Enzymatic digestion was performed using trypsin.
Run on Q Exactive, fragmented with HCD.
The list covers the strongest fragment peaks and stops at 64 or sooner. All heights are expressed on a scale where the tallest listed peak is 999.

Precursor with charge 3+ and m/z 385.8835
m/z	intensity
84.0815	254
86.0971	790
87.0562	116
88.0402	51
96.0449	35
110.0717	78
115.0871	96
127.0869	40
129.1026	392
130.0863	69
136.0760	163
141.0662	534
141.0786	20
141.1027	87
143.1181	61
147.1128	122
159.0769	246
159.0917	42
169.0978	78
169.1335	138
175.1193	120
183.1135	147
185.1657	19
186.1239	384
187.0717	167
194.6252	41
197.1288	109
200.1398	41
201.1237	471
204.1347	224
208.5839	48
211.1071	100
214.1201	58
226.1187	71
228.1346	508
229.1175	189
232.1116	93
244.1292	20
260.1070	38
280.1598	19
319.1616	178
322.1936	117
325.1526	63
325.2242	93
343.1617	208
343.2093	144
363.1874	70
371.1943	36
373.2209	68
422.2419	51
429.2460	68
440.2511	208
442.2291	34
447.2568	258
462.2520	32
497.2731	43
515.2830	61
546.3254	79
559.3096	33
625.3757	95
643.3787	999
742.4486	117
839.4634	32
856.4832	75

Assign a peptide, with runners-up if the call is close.
ADLNVPVKDGK 99%

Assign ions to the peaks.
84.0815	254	imm K-17
86.0971	790	imm L/I
87.0562	116	imm N
88.0402	51	imm D
96.0449	35	unknown
110.0717	78	unknown
115.0871	96	unknown
127.0869	40	unknown
129.1026	392	y1-18
130.0863	69	y1-17
136.0760	163	unknown
141.0662	534	unknown
141.0786	20	unknown
141.1027	87	unknown
143.1181	61	unknown
147.1128	122	y1
159.0769	246	a2
159.0917	42	unknown
169.0978	78	unknown
169.1335	138	unknown
175.1193	120	unknown
183.1135	147	unknown
185.1657	19	unknown
186.1239	384	y2-18
187.0717	167	b2
194.6252	41	unknown
197.1288	109	unknown
200.1398	41	unknown
201.1237	471	unknown
204.1347	224	y2
208.5839	48	unknown
211.1071	100	unknown
214.1201	58	unknown
226.1187	71	unknown
228.1346	508	unknown
229.1175	189	unknown
232.1116	93	unknown
244.1292	20	unknown
260.1070	38	unknown
280.1598	19	unknown
319.1616	178	y3
322.1936	117	y6^2
325.1526	63	unknown
325.2242	93	int PVK
343.1617	208	int DLN
343.2093	144	unknown
363.1874	70	unknown
371.1943	36	unknown
373.2209	68	unknown
422.2419	51	unknown
429.2460	68	y4-18
440.2511	208	int PVKD
442.2291	34	int DLNV
447.2568	258	y4
462.2520	32	unknown
497.2731	43	int PVKDG
515.2830	61	unknown
546.3254	79	y5
559.3096	33	unknown
625.3757	95	unknown
643.3787	999	y6
742.4486	117	y7
839.4634	32	y8-17
856.4832	75	y8

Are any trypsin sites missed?
1 missed: after K8.

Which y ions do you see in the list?
y1, y2, y3, y4, y5, y6, y7 and y8.

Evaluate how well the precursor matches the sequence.
Since the calculated m/z is 385.8838, the error works out to -0.7 ppm.

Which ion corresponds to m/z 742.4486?
m/z 742.4486, ion y7, the last 7 residues (VPVKDGK), charge 1+.